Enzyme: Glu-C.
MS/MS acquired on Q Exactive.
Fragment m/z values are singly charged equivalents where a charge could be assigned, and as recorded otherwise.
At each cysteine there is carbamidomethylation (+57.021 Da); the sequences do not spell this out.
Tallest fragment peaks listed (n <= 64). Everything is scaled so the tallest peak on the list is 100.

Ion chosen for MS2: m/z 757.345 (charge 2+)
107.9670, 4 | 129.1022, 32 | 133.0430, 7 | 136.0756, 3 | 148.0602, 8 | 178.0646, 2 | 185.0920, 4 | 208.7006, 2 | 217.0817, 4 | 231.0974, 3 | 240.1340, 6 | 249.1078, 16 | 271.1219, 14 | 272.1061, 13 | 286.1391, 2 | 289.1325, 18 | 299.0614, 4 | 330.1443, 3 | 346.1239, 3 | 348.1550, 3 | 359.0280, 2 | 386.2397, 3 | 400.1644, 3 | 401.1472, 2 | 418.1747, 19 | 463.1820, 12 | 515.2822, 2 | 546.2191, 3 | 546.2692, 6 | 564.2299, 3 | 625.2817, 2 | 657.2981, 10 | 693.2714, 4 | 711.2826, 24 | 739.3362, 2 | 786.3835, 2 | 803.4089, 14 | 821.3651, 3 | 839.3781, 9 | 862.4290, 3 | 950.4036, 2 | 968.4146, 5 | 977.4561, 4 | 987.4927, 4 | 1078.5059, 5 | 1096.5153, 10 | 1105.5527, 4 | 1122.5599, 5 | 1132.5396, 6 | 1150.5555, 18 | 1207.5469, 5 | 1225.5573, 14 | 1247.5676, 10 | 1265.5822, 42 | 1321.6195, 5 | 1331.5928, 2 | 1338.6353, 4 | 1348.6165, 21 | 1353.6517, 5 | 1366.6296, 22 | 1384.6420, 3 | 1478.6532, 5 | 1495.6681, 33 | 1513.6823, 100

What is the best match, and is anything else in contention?
CKEKEKPSYDTE (99%)

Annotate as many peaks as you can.
1513.68 -> precursor; 1265.58 -> b_10; 711.28 -> y_6; 1366.63 -> b_11; 1348.62 -> b_11-H2O; 418.17 -> b_3; 289.13 -> b_2; 1150.56 -> b_9; 249.11 -> y_2; 1225.56 -> y_10; 271.12 -> b_2-H2O; 803.41 -> b_6; 272.11 -> b_2-NH3; 463.18 -> PSYD internal; 657.30 -> b_5-H2O; 1247.57 -> b_10-H2O; 1096.52 -> y_9; 839.38 -> y_7; 148.06 -> y_1; 133.04 -> a_1; 1132.54 -> b_9-H2O; 546.27 -> b_4; 1207.55 -> y_10-H2O; 1353.65 -> y_11; 1122.56 -> a_9; 1078.51 -> y_9-H2O; 968.41 -> y_8; 1338.64 -> a_11; 987.49 -> b_8; 217.08 -> DT internal; 693.27 -> y_6-H2O; 185.09 -> PS internal; 231.10 -> y_2-H2O; 386.24 -> KEK internal; 346.12 -> y_3-H2O; 564.23 -> PSYDT internal; 821.37 -> y_7-H2O; 348.16 -> PSY internal; 400.16 -> b_3-H2O; 136.08 -> immonium Y; 330.14 -> PSY-H2O internal; 515.28 -> KEKE internal; 786.38 -> b_6-NH3; 950.40 -> y_8-H2O; 401.15 -> b_3-NH3

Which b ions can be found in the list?
b2, b3, b4, b6, b8, b9, b10 and b11.

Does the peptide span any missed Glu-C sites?
2 left uncut: after E3 and E5.

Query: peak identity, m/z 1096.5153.
m/z 1096.5153 represents y_9, namely the last 9 residues (KEKPSYDTE), charge 1+.

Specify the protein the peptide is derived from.
Calcyclin-binding protein (CACYBP, Q9HB71), residues 173 to 184.